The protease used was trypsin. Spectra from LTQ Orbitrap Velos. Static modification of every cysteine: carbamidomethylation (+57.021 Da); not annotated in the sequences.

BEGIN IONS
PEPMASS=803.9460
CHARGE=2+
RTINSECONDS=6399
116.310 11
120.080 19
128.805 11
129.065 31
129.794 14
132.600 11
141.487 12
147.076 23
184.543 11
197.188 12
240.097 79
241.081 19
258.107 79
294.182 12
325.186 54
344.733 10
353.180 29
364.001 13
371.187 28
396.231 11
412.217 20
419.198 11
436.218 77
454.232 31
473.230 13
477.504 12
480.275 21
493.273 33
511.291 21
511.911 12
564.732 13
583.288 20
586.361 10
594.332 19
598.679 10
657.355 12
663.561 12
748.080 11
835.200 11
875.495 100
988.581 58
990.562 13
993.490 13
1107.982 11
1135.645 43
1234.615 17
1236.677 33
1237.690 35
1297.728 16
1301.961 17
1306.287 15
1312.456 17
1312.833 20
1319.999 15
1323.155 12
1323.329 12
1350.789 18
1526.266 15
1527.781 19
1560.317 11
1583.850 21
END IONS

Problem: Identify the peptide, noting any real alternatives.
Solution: EQLTFLAPLNSVFK
Confidence: very high, 99%

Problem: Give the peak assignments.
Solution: [(294.182, "y2"), (480.275, "y4"), (594.332, "y5"), (875.495, "y8"), (988.581, "y9"), (1135.645, "y10"), (1236.677, "y11"), (258.107, "b2"), (371.187, "b3"), (240.097, "b2-H2O"), (241.081, "b2-NH3"), (353.180, "b3-H2O"), (454.232, "b4-H2O"), (325.186, "internal-PLN"), (412.217, "internal-PLNS"), (120.080, "immonium F"), (1237.690, "y11 13C")]